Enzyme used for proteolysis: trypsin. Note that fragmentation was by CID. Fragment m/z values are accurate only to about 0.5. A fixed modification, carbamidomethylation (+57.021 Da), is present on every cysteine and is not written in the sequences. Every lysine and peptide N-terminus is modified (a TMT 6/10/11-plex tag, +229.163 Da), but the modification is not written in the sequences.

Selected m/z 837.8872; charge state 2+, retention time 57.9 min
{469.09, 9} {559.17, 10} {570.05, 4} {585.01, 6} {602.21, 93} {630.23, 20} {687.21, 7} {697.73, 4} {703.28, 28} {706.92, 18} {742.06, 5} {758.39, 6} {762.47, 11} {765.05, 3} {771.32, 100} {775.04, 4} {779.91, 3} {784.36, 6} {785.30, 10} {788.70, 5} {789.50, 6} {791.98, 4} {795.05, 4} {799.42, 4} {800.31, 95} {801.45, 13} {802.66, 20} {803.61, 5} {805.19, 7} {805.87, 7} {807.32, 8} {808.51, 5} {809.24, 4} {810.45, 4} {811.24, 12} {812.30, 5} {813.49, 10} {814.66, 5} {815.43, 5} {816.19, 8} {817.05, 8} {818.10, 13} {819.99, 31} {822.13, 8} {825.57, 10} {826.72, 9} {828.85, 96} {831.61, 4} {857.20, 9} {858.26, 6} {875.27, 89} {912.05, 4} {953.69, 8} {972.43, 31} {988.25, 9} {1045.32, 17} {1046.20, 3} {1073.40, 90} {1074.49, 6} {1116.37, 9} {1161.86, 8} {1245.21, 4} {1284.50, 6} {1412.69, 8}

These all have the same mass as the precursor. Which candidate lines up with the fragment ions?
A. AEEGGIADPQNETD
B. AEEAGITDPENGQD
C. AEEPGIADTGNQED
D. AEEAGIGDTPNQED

Option D.

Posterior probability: 0.99
Peak labels:
- 602.21: y5
- 703.28: y6
- 818.10: y7
- 875.27: y8
- 988.25: y9
- 1045.32: y10
- 1116.37: y11
- 559.17: b3
- 630.23: b4
- 687.21: b5
- 800.31: b6
- 972.43: b8
- 1073.40: b9
- 1284.50: b11
- 1412.69: b12
- 585.01: y5-NH3
- 857.20: y8-H2O or b7
- 828.85: parent-H2O++
- 801.45: b6 isotope
- 1046.20: y10 isotope
- 1074.49: b9 isotope